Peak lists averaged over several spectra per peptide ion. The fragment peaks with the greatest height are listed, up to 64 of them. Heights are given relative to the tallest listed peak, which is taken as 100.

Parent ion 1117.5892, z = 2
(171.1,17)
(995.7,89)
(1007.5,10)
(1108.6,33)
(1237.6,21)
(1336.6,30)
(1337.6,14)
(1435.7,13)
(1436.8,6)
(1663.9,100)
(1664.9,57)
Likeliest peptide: MIPTKPMVVETFSAYPPLGR (fairly high)
Calculated mass: 2233.1639 Da | Bond coverage: 6 of 19 | Order not shown by the fragments: M1-I2, P3-K5, P6-M7, E10-T11, F12-R20
Peak identities:
1007.5 → y9
1237.6 → y11
1336.6 → y12
1435.7 → y13
1663.9 → y15
995.7 → y18++
1337.6 → y12 13C
1436.8 → y13 13C
1664.9 → y15 13C

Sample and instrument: Sample organism: Zea mays. Fragmentation = HCD. MS2 resolution: low (0.5 m/z tolerance).